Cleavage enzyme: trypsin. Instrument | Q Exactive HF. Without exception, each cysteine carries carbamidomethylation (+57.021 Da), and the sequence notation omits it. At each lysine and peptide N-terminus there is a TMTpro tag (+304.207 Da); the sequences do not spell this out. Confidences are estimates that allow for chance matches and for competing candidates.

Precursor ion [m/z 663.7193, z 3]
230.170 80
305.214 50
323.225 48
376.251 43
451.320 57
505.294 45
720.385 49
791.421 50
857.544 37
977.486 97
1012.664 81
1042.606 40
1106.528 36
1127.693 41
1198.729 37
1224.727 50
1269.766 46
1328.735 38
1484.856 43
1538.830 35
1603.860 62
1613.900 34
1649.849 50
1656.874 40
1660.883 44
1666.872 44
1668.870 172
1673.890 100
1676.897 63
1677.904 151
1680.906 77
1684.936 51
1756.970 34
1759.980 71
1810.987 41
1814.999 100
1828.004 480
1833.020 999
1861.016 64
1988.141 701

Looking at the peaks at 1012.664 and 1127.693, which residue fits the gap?
Difference 115.029, in line with aspartate (D) (residue mass 115.027).

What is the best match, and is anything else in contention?
AESQAADEKK (prob. 99%)

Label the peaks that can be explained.
977.486 b7+, 1012.664 y3+, 451.320 y1+, 305.214 tag ion, 791.421 b5+, 720.385 b4+, 1269.766 y6+, 505.294 b2+, 376.251 b1+, 1484.856 y8+, 1127.693 y4+, 1198.729 y5+, 1106.528 b8+, 1538.830 b9+, 1613.900 y9+

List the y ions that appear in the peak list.
y1, y3, y4, y5, y6, y8 and y9.